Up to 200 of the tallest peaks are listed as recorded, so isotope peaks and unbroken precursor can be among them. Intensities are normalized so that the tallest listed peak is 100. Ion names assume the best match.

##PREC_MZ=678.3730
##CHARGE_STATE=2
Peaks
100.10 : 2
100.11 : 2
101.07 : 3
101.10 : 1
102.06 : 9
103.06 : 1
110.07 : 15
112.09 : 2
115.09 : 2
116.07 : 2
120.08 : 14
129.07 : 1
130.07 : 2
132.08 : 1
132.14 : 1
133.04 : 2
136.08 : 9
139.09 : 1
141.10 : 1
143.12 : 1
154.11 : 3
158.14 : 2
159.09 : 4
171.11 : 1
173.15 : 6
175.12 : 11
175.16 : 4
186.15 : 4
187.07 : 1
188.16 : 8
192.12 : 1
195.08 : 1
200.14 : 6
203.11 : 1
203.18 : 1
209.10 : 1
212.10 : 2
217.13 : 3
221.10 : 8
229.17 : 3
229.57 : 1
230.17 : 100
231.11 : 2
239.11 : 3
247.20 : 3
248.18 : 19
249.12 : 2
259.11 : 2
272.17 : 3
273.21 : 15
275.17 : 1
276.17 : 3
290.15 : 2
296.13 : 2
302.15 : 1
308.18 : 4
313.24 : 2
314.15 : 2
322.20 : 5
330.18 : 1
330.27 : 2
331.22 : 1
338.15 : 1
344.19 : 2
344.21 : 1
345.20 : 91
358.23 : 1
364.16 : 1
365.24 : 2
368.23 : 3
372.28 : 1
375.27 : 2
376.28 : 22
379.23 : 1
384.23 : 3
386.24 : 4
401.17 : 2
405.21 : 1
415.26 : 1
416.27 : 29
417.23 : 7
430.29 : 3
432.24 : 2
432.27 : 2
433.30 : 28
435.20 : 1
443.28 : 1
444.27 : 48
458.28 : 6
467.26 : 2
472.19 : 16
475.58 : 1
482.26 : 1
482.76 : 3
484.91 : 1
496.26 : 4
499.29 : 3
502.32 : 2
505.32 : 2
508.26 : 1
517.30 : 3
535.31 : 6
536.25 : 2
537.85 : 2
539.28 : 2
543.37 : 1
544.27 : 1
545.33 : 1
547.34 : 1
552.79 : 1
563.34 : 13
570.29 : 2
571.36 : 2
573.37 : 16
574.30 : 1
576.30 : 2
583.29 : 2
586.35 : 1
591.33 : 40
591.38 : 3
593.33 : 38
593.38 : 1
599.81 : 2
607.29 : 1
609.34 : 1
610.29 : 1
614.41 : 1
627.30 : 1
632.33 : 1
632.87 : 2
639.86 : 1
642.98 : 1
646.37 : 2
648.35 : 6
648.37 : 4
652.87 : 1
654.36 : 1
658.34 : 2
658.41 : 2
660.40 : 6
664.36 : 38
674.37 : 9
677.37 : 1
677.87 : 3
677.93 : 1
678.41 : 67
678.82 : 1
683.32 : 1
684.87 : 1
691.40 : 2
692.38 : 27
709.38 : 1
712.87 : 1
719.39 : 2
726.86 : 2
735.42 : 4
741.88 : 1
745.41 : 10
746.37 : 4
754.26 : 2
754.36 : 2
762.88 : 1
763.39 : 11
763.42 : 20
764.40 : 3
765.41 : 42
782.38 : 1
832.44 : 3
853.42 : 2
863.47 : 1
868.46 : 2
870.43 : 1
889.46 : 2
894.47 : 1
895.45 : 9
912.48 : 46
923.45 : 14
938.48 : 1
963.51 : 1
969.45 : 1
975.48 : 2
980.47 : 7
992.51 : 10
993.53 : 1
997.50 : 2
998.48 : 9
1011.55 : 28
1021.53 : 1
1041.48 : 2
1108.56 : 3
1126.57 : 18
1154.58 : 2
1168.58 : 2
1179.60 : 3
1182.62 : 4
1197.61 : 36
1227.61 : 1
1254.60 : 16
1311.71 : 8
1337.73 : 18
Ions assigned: cleaved tag 230.17 | b1 345.20 | b2 444.27 | y6 912.48 | y5 765.41 | b3 591.33 | y3 593.33 | y4 664.36 | a2 416.27 | y7 1011.55 | y2 433.30 | b4 692.38 | y1 376.28 | b5 763.42 | immonium F 120.08 | b6 923.45 | a3 563.34 | b5-H2O 745.41 | y6-NH3 895.45 | b4-H2O 674.37 | b7 980.47 | a5 735.42 | int(FT-H2O) 231.11 | immonium C(cam) 133.04 | y3-NH3 576.30 | int(FT) 249.12 | y7-H2O 993.53 | y6-H2O 894.47
Suggested sequence: [TMT6plex]-DVFTAC[Carbamidomethyl]GK[TMT6plex] (high)
Chemical formula: C54[13C]8H100N12[15N]2O17S
Monoisotopic mass: 1354.7321 Da
Species: Staphylococcus aureus
Order not fixed by the main ion series: none

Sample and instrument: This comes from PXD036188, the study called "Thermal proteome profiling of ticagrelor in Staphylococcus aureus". Organism(s): Staphylococcus aureus. Cells or lysate treated with ticagrelor doses, heated across a temperature range; soluble protein collected, processed by modified SP3, trypsin-digested, TMT-labelled, analysed by shotgun LC-MS/MS on a Q Exactive Orbitrap. Recorded for this sample: tmt mix: ticagrelor doses and temperatures (2D thermal proteome profiling). The digest was prepared with trypsin. The instrument used was Q Exactive.